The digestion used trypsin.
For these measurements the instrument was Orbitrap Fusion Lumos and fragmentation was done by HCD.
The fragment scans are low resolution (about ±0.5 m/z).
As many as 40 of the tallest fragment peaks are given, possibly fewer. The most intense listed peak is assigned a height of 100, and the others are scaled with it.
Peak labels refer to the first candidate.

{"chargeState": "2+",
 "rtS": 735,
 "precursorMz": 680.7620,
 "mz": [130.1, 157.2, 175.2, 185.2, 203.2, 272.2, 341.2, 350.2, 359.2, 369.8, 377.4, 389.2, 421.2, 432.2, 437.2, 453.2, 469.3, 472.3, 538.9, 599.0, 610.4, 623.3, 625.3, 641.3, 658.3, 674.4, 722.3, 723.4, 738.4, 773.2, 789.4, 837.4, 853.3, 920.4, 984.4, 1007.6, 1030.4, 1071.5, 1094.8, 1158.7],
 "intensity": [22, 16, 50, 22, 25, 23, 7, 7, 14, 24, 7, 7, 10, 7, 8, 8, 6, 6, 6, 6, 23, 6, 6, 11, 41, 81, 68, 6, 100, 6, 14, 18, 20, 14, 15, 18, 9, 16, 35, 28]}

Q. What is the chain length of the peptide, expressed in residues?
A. Peptide length = 12 residues.

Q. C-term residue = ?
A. Residue: arginine (R).

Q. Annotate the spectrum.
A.
157.2  y1-18
175.2  y1 or a2
185.2  b2-18
203.2  b2
272.2  b3-18
359.2  b4-18
369.8  y6^2
377.4  b4
469.3  y3
641.3  y5
738.4  y6
853.3  y7
984.4  y8
1071.5  y9

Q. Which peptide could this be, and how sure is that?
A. TTSSMDPGDM[Oxidation]M[Oxidation]R (0.85) / TTSSM[Oxidation]DPGDMM[Oxidation]R (0.05) / TTSSM[Oxidation]DPGDM[Oxidation]MR (0.05)

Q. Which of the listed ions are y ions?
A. y3, y5, y6, y7, y8 and y9.